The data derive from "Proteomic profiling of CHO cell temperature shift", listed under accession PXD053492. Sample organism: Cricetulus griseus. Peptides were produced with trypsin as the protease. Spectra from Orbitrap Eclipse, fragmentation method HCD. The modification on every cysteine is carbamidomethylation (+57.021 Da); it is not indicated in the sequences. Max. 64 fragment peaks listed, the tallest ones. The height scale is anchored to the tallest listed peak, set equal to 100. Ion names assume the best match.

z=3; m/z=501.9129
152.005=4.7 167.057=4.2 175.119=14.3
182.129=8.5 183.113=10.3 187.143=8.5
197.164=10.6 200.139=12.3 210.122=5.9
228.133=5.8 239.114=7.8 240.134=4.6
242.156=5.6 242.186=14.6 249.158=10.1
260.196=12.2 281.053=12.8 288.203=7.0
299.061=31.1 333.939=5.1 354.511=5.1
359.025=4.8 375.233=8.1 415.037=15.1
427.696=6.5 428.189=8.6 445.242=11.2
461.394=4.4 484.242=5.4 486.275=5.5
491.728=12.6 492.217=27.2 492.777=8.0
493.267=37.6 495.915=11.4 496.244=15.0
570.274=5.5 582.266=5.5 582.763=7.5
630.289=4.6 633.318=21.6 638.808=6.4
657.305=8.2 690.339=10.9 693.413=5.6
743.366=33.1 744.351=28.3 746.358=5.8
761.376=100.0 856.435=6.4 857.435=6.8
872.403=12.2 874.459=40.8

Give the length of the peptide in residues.
It has 13 residues.

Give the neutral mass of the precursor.
Evaluating 3 × (m/z − 1.00728) gives 1502.717 Da.

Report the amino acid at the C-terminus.
R, that is, arginine.

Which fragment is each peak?
743.366,b6-NH3
744.351,y7
492.217,y9-NH3^2+
496.244,prec-NH3^3+
175.119,y1
491.728,y9-H2O^2+
200.139,a2
872.403,y8
495.915,prec-H2O^3+
428.189,y8-NH3^2+
657.305,y6
582.763,y10^2+ iso1
427.696,y8-H2O^2+
638.808,y11^2+
210.122,b2-H2O
228.133,b2
570.274,y5
582.266,y10^2+
486.275,b4-H2O
630.289,y11-NH3^2+

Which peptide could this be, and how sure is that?
  QVLYQQSSGHNSR: 99%
Looks chimeric with: KIQEESLR (2+), giving b2 242.186, y2 288.203, y3 375.233, y5 633.318, y6 761.376, y7 874.459